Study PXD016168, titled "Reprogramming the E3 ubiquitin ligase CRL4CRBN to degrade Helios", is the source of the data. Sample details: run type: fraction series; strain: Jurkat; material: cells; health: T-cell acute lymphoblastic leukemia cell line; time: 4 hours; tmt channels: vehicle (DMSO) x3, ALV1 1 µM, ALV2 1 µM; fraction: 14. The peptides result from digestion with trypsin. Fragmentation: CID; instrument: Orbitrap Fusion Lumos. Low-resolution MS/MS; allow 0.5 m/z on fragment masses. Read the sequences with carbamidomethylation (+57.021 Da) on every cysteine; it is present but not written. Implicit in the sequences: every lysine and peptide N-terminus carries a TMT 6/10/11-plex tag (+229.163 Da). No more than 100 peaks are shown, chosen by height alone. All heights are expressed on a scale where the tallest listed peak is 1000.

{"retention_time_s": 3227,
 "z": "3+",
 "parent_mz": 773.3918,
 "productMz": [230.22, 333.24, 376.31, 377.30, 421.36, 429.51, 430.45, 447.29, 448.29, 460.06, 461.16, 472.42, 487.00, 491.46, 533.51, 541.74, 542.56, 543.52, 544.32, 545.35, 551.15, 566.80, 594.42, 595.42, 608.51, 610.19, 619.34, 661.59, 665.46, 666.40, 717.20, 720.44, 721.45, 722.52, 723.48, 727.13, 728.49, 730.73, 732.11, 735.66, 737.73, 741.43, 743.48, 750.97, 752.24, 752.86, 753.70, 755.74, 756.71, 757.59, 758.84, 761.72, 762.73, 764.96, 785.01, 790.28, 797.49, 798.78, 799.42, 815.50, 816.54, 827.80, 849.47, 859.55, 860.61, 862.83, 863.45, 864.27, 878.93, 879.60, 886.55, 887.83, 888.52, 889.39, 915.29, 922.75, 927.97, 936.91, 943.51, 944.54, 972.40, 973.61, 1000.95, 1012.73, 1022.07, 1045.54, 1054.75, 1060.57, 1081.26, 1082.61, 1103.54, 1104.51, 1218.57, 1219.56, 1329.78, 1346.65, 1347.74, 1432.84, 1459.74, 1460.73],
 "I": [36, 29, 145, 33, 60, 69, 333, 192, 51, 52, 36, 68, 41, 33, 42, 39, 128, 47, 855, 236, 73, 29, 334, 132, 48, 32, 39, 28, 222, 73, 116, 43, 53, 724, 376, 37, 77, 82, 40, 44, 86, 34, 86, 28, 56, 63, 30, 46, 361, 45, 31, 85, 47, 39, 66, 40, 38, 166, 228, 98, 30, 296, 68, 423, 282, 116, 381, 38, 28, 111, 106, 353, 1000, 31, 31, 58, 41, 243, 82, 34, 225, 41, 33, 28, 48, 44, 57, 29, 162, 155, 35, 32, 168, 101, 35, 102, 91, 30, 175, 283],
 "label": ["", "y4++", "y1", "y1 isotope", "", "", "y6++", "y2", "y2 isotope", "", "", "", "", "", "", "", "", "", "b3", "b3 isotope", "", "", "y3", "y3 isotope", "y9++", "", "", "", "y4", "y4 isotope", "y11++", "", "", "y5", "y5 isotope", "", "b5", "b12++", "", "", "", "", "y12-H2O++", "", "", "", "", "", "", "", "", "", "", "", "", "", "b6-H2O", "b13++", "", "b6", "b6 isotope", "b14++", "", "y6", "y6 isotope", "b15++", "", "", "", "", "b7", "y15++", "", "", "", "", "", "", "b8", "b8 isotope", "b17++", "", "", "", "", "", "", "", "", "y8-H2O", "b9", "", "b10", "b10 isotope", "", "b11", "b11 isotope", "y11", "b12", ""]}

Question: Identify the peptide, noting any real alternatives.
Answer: AQDPSSAGCDQIHGAFAK
Confidence: 99%
Also possible: none

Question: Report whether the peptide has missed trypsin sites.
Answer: None present.